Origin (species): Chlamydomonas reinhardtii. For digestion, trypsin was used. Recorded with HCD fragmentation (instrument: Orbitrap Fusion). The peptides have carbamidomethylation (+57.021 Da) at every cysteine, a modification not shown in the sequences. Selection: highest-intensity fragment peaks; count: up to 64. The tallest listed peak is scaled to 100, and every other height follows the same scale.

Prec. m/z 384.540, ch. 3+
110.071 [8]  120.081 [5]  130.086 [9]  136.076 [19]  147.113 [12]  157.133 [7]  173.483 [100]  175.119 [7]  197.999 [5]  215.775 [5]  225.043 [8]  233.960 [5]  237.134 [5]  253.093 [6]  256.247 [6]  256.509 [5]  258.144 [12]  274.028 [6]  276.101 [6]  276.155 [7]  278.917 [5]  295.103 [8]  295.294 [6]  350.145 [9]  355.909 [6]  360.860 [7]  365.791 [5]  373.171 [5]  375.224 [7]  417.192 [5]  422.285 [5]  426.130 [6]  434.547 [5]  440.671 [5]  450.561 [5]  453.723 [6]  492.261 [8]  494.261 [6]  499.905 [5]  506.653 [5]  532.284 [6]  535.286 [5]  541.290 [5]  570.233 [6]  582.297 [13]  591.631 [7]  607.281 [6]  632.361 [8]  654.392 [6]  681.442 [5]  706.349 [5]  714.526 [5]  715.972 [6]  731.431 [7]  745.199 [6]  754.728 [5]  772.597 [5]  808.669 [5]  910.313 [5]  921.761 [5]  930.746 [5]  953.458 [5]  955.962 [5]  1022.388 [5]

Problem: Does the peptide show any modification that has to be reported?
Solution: The answer is no.

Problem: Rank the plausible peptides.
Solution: APDHVSAVVEK
Est. probability: 0.99

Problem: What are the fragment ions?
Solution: {"258.144": "y2-H2O", "147.113": "y1", "130.086": "y1-NH3", "632.361": "y6", "110.071": "imm H", "492.261": "y9++", "276.155": "y2", "375.224": "y3", "360.860": "y10+++", "731.431": "y7", "607.281": "b6"}